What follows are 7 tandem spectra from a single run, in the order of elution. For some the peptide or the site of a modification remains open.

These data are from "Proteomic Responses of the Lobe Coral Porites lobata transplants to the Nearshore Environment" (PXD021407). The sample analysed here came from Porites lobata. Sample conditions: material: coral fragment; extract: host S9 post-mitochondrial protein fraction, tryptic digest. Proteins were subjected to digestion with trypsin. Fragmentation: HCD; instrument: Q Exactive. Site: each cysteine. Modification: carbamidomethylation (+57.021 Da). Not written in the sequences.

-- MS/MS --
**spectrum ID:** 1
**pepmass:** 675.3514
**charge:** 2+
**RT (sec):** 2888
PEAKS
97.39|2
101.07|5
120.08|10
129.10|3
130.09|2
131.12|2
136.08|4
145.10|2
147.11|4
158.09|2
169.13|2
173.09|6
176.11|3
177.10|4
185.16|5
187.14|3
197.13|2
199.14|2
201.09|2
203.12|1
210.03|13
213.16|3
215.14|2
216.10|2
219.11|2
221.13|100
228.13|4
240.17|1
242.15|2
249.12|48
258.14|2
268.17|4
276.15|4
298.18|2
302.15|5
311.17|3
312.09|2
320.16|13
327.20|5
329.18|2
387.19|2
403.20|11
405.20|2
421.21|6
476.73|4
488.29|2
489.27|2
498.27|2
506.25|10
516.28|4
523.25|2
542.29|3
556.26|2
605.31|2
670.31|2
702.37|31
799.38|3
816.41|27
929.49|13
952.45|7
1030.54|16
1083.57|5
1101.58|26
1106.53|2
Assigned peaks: y1 +K 147.11 | y2 +E 276.15 | y3 +E 405.20 | y4 +T 506.25 | y5 +V 605.31 | y6 +P 702.37 | y7 +N 816.41 | y8 +I 929.49 | y9 +T 1030.54 | y10 +A 1101.58 | b2 +TF 249.12 | b3 +A 320.16 | b4 +T 421.21 | y1-H2O 129.10 | y1-NH3 130.09 | y2-H2O 258.14 | y3-H2O 387.19 | y7-NH3 799.38 | y10-H2O 1083.57 | y10-H2O++ 542.29 | b3-H2O 302.15 | b4-H2O 403.20 | b5-H2O 516.28 | a2 221.13 | internal AT-CO 145.10 | internal PV-CO 169.13 | internal AT 173.09 | internal TI-CO 187.14 | internal PV 197.13 | internal TI 215.14 | internal FA 219.11 | internal IN 228.13 | internal PVT 298.18 | internal NPV 311.17 | internal TIN 329.18 | internal PVTEE 556.26 | Imm-F 120.08
Putative IDs:
#1 TFATINPVTEEK 75%

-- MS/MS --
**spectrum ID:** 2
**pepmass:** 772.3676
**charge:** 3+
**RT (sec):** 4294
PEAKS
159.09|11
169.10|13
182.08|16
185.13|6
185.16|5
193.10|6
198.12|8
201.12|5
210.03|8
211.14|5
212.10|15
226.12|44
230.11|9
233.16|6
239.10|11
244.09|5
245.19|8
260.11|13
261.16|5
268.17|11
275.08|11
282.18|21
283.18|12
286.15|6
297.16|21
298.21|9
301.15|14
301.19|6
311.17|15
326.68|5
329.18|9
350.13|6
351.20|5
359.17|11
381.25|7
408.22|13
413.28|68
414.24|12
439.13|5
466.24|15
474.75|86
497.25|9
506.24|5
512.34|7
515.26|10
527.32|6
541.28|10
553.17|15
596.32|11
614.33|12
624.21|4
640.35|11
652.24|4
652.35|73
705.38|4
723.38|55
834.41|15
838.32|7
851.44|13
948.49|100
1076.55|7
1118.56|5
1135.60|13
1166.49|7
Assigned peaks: y3 +GFK 351.20 | y4 +G 408.22 | y6 +PF 652.35 | y6++ 326.68 | y7 +A 723.38 | y8 +Q 851.44 | y9 +P 948.49 | y9++ 474.75 | y11 +GA 1076.55 | b3 +AGT 230.11 | b4 +V 329.18 | b5 +W 515.26 | b6 +V 614.33 | b10 1166.49 | y8-NH3 834.41 | y9-NH3++ 466.24 | b3-H2O 212.10 | b4-H2O 311.17 | b5-H2O 497.25 | b6-H2O 596.32 | a4 301.19 | internal AP 169.10 | internal PQ-CO 198.12 | internal TV 201.12 | internal PQ 226.12 | internal DAG 244.09 | internal NC 275.08 | internal VW 286.15 | internal APQ 297.16 | internal YDA 350.13 | internal PFGG 359.17 | internal CYD 439.13 | internal PFGGF 506.24 | internal PQAPF 541.28 | internal NCYD 553.17 | Imm-W 159.09
Putative IDs:
#1 AGTVWVNCYDAGAPQAPFGGFK selected as M+2 99%
Share of listed intensity explained: 69%
Protein's organism: Porites lobata
Order not fixed by the main ion series: A1-T3, N7-D10, G12-A13, P17-F18, G20-K22

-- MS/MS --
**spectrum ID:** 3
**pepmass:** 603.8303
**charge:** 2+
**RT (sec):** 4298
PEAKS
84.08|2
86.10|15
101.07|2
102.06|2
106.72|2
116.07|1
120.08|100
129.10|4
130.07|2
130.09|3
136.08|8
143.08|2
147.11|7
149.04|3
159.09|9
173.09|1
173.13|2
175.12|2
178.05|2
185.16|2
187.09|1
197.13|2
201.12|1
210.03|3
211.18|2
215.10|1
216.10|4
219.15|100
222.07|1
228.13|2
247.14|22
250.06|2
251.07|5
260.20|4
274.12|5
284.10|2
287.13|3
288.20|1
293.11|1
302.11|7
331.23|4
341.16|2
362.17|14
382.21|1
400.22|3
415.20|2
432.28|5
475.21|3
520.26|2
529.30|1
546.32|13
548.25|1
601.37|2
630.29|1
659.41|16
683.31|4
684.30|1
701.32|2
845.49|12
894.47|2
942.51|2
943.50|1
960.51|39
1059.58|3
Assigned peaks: y1 +K 147.11 | y2 +L 260.20 | y3 +A 331.23 | y4 +T 432.28 | y5 +N 546.32 | y6 +I 659.41 | y7 +W 845.49 | y8 +D 960.51 | y9 +V 1059.58 | b2 +FV 247.14 | b3 +D 362.17 | b4 +W 548.25 | y1-H2O 129.10 | y1-NH3 130.09 | y5-NH3 529.30 | y8-H2O 942.51 | y8-NH3 943.50 | a2 219.15 | a4 520.26 | internal TA 173.09 | internal VD 215.10 | internal NT 216.10 | internal IN 228.13 | internal DW-CO 274.12 | internal NTA 287.13 | internal DW 302.11 | internal INTA 400.22 | internal DWI 415.20 | Imm-K-NH3 84.08 | Imm-L/I 86.10 | Imm-F 120.08 | Imm-W 159.09
Putative IDs:
#1 FVDWINTALK 99%
Share of listed intensity explained: 85%
Protein's organism: Porites lobata
Order not fixed by the main ion series: none

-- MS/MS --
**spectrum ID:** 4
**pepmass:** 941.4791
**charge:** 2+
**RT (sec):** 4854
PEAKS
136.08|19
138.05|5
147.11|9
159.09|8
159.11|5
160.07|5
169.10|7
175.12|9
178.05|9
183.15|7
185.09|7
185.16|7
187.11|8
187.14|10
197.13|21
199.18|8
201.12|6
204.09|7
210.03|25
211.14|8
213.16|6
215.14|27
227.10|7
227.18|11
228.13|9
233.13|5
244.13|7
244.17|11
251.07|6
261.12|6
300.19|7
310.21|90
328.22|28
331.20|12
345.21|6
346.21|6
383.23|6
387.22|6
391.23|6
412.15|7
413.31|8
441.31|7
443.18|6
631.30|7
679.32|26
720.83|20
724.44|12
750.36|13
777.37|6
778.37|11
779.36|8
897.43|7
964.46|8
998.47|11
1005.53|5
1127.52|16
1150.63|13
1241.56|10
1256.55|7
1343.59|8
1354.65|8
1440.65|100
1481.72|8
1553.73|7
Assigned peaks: y1 +R 175.12 | y5 679.32 | y6 +A 750.36 | y7 +F 897.43 | y8 +T 998.47 | y9 +E 1127.52 | y10 +E 1256.55 | y11 +S 1343.59 | y12 +P 1440.65 | y12++ 720.83 | y13 +L 1553.73 | y13++ 777.37 | b2 +IT 215.14 | b3 +I 328.22 | b4 +L 441.31 | b2-H2O 197.13 | b3-H2O 310.21 | a2 187.14 | a4 413.31 | internal AP 169.10 | internal LP-CO 183.15 | internal PS 185.09 | internal IL-CO 199.18 | internal LP 211.14 | internal IL 227.18 | internal PSEE 443.18
Putative IDs:
#1 ITILPSEETFAPMFER selected as M+1 99%
Share of listed intensity explained: 60%
Order not fixed by the main ion series: I1-T2, P12-E15

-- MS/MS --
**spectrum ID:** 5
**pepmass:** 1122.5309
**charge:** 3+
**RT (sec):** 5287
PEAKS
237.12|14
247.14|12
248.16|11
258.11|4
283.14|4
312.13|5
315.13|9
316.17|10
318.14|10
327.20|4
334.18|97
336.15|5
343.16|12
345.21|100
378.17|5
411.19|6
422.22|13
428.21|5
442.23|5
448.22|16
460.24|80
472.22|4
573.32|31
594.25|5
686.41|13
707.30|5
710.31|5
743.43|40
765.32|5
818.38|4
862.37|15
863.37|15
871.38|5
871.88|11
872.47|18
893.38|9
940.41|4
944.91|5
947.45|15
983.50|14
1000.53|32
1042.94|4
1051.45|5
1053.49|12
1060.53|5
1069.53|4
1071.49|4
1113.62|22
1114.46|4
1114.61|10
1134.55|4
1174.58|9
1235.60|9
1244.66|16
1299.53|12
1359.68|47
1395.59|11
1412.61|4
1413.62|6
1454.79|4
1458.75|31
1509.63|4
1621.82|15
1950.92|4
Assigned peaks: y2 +TK 248.16 | y3 +P 345.21 | y4 +D 460.24 | y5 +I 573.32 | y6 +I 686.41 | y7 +G 743.43 | y8 +E 872.47 | y9 +Q 1000.53 | y10 +I 1113.62 | y11 +M 1244.66 | y12 +D 1359.68 | y13 +V 1458.75 | y14 +Y 1621.82 | y22++ 1235.60 | b2 +VF 247.14 | b3 +S 334.18 | b5 +ME 594.25 | b7 +GN 765.32 | b8 +Q 893.38 | b12 1299.53 | b13 +L 1412.61 | y3-H2O 327.20 | y4-H2O 442.23 | y9-NH3 983.50 | b3-H2O 316.17 | b13-NH3 1395.59 | b14-NH3 1509.63 | internal QE 258.11 | internal QEG 315.13 | internal YVD 378.17 | internal IQEG 428.21 | b13 M+1 1413.62
Putative IDs:
#1 VFSMEGNQGYDALNNTYVDMIQEGIIDPTK selected as M+3 99%
Share of listed intensity explained: 74%
Protein's organism: Porites lobata
Order not fixed by the main ion series: V1-F2, M4-E5, G6-N7, G9-A12, N14-T16, T29-K30

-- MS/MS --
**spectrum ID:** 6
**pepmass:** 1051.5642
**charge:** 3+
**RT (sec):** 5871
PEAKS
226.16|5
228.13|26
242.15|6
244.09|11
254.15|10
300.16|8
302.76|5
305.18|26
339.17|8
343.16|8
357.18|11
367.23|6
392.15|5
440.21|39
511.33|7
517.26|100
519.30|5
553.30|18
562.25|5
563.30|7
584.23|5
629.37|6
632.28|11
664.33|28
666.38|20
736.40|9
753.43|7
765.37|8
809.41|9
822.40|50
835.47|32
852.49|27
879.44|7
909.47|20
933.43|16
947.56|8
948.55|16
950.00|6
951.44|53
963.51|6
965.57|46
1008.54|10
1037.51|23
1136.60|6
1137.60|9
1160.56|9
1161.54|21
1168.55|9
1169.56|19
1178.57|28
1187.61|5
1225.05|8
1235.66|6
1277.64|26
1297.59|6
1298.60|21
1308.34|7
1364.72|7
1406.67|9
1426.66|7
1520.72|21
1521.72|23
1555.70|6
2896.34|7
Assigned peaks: y3 +GTK 305.18 | y5 +PD 517.26 | y6 +F 664.33 | y7 +T 765.37 | y8 +G 822.40 | y9 +E 951.44 | y11 +QV 1178.57 | y12 +V 1277.64 | y13 +E 1406.67 | y14 +N 1520.72 | b2 +QL 242.15 | b5 +LGV 511.33 | b7 +NQ 753.43 | b8 +V 852.49 | b9 +L 965.57 | y9-H2O 933.43 | y11-H2O 1160.56 | y11-NH3 1161.54 | b7-NH3 736.40 | b8-NH3 835.47 | b9-H2O 947.56 | b9-NH3 948.55 | internal QV 228.13 | internal NE 244.09 | internal PGV 254.15 | internal GEL 300.16 | internal INE-H2O 339.17 | internal NEV 343.16 | internal INE 357.18 | internal VLPG 367.23 | internal PGVGE 440.21 | internal PGVGEL 553.30 | y14 M+1 1521.72
Putative IDs:
#1 QLLGVNQVLPGVGELINEVQVEGTFPDGTK selected as M+2 99%
Share of listed intensity explained: 72%
Protein's organism: Porites lobata
Order not fixed by the main ion series: Q1-L2, L3-V5, N6-Q7, P10-I16, Q20-V21, P26-D27, G28-K30

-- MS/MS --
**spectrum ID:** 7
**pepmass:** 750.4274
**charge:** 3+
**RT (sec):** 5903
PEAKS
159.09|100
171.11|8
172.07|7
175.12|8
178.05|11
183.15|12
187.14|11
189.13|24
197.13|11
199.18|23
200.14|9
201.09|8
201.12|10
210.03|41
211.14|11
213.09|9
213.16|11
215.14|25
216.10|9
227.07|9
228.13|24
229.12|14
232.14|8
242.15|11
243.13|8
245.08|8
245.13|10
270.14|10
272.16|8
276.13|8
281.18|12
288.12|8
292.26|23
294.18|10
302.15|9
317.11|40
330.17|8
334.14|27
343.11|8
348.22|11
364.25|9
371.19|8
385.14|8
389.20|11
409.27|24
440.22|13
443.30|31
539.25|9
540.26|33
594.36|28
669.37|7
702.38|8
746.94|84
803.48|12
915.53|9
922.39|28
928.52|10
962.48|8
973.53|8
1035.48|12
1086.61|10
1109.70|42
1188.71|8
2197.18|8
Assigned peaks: y4 443.30 | y7 +GSD 702.38 | y10 +GTL 973.53 | y11 +L 1086.61 | y15++ 746.94 | y16++ +L 803.48 | b3 +GTE 288.12 | y18-NH3++ 915.53 | b4-NH3 385.14
Putative IDs:
#1 GTENLQLPPVLLGTLGSDPAKK selected as M+1 90%
Share of listed intensity explained: 17%
Protein's organism: Porites lobata
Order not fixed by the main ion series: G1-E3, N4-Q6, P8-L11, G13-L15, G16-D18, P19-K22